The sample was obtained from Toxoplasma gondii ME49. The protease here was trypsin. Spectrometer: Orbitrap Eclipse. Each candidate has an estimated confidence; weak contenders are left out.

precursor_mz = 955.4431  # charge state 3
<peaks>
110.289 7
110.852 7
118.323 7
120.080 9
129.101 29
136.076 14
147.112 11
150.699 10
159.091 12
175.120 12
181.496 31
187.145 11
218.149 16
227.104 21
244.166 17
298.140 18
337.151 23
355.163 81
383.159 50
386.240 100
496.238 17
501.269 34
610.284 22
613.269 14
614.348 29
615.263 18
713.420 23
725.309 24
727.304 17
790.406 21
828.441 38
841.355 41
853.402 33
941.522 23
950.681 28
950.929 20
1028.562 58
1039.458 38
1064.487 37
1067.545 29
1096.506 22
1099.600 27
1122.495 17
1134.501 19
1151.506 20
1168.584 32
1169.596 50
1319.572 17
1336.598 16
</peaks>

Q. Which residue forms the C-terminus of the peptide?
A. Lysine [K].

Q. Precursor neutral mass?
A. Take the m/z, subtract 1.00728, multiply what remains by 3, and you get 2863.307 Da.

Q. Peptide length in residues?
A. Residue count: 28.

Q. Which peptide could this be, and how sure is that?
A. AGLEEDPEPTPEAAENDASLDVLDPAAK
Conf.: very likely, 90%

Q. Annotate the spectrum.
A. 129.101 [y1-H2O], 147.112 [y1], 218.149 [y2], 298.140 [PEA internal], 355.163 [DPAA internal], 386.240 [y4], 496.238 [PTPEA internal], 501.269 [y5], 614.348 [y6], 615.263 [b6], 713.420 [y7], 828.441 [y8], 841.355 [b8], 941.522 [y9], 1028.562 [y10], 1039.458 [b10], 1099.600 [y11], 1336.598 [b13]